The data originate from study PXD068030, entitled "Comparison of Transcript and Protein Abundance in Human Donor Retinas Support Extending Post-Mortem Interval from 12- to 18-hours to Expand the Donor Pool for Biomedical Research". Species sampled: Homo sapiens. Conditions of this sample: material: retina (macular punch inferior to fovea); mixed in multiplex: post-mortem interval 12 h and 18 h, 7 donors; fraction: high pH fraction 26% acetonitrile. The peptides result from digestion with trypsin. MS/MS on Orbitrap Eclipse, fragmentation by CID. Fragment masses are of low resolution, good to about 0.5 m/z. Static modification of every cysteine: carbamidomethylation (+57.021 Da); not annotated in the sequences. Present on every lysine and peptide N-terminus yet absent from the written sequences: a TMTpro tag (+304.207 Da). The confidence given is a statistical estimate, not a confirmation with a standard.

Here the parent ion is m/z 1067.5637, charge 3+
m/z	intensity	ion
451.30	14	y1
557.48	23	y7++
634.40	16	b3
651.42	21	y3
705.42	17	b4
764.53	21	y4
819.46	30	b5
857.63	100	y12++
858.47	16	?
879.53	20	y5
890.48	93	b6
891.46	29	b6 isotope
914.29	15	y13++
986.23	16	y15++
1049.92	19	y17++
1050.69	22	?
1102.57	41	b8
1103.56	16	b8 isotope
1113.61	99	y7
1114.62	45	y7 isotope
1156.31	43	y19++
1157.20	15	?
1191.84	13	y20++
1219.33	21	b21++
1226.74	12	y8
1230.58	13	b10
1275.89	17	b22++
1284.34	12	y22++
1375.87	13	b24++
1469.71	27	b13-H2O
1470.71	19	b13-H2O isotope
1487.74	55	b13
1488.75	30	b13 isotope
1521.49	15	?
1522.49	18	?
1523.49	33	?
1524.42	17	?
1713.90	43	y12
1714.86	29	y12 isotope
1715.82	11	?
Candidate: SEIANAPDGAGSLPCTELPHDLSLK (firm)
Modified residues: only the fixed ones
Calculated monoisotopic mass: 3199.6680 Da
Share of listed intensity explained: 87%
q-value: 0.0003
Taxon: Homo sapiens
Residues whose order the peaks leave open: S1-I3, P7-D8, G9-A10, G11-S12, P14-E17, P19-H20, S23-L24